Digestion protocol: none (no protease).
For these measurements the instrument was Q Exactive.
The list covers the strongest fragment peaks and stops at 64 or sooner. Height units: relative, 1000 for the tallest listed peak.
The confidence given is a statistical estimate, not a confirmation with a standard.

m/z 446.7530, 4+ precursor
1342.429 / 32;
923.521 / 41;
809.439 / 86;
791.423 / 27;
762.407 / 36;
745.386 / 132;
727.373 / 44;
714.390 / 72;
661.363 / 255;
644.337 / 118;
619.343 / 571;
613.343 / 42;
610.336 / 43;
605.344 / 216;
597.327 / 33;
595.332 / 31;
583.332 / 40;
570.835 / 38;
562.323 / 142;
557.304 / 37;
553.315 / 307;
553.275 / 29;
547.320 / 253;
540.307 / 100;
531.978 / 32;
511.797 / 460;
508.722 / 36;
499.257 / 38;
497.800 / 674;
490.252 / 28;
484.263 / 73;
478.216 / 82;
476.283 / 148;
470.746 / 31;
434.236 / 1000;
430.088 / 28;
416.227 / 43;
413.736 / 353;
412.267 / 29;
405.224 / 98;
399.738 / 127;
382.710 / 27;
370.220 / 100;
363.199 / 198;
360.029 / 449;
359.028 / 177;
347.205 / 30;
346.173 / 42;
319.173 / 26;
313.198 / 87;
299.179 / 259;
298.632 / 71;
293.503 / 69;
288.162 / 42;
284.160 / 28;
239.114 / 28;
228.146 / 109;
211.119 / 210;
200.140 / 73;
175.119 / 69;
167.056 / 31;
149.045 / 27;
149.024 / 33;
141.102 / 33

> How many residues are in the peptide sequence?
16 residues.

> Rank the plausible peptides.
ARQQVRSPVTNIARTS
P(correct): 99%

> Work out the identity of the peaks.
363.199: y3 +RTS, 434.236: y4 +A, 547.320: y5 +I, 661.363: y6 +N, 762.407: y7 +T, 228.146: b2 +AR, 484.263: b4 +QQ, 583.332: b5 +V, 370.220: b6++ +R, 413.736: b7++ +S, 923.521: b8 +P, 511.797: b9++ +V, 562.323: b10++ +T, 619.343: b11++ +N, 346.173: y3-NH3, 416.227: y4-H2O, 644.337: y6-NH3, 745.386: y7-NH3, 211.119: b2-NH3, 809.439: b7-NH3, 405.224: b7-NH3++, 553.315: b10-H2O++, 610.336: b11-H2O++, 595.332: precursor+++, 284.160: internal SPV

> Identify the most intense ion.
For m/z 434.236, the assignment is y4: the last 4 residues (ARTS), charge 1+.